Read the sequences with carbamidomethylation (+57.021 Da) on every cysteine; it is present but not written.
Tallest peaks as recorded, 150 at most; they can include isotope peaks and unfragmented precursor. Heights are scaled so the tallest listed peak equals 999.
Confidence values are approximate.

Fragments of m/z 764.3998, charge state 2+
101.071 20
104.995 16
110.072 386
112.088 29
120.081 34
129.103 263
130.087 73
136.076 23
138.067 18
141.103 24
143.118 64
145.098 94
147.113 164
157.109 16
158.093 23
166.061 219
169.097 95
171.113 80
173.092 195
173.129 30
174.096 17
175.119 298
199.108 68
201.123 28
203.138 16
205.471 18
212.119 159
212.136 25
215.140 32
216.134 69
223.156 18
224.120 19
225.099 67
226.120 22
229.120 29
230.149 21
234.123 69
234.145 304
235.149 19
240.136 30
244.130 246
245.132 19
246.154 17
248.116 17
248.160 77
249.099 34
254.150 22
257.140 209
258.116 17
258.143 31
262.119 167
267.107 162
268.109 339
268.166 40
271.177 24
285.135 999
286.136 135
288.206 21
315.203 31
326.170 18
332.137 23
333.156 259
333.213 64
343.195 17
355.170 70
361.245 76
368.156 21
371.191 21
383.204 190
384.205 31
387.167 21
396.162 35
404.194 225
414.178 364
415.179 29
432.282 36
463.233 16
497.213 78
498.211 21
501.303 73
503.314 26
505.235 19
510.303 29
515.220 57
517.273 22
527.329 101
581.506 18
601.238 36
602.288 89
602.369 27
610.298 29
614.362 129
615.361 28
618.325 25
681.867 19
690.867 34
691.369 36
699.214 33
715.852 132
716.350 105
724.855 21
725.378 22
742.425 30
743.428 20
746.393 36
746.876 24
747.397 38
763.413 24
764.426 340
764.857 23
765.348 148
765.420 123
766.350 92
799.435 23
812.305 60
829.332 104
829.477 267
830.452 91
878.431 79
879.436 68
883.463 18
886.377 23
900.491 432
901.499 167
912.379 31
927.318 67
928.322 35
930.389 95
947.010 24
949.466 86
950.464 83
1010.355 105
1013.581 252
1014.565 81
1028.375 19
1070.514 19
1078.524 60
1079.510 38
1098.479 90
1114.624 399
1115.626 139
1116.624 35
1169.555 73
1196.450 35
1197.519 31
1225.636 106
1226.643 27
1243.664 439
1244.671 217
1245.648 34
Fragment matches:
285.135,b2
1243.664,y12
900.491,y9
1114.624,y11
110.072,immonium H
414.178,b3
175.119,y1
1013.581,y10
1244.671,y12 13C
257.140,a2
901.499,y9 13C
267.107,int. HE
1115.626,y11 13C
286.136,b2 13C
614.362,y6
527.329,y5
169.097,int. PA
497.213,b4-H2O
1169.555,b11
515.220,b4
691.369,y13++ 13C
1116.624,y11 13C2
120.081,immonium F
690.867,y13++
249.099,int. HE-H2O
215.140,int. TL
258.143,a2 13C
240.136,int. PAA
742.425,y7
415.179,b3 13C
510.303,y5-NH3
610.298,b5-H2O
112.088,immonium R-NH3
615.361,y6 13C
271.177,y2-NH3
141.103,int. PA-CO
158.093,y1-NH3
288.206,y2
368.156,int. HET
101.071,immonium Q
743.428,y7 13C
681.867,y13-H2O++
883.463,y9-NH3
157.109,y1-H2O
Possible identities:
  FHETLASQSPAAIR - firm
Modifications: none
Chemical formula: C67H106N20O21
Monoisotopic mass: 1526.7841 Da
Bond coverage: 11 of 13
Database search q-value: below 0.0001
Taxon: Neurospora crassa
Observed mass: 1526.785 Da

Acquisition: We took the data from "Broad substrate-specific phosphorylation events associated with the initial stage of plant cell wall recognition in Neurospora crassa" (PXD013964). Sample origin: Neurospora crassa. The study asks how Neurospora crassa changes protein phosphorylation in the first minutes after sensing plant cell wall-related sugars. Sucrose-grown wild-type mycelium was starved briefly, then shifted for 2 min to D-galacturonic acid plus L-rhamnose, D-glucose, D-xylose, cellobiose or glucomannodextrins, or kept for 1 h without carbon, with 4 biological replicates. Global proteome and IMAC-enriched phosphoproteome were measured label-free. Experimental condition: strain: FGSC 2489; genotype: wild type; medium: Vogel's salts, pre-grown on 2% sucrose; treatment: cellobiose; dose: 0.5%; time: 2 minute. The digesting enzyme was trypsin. Acquired on Q Exactive.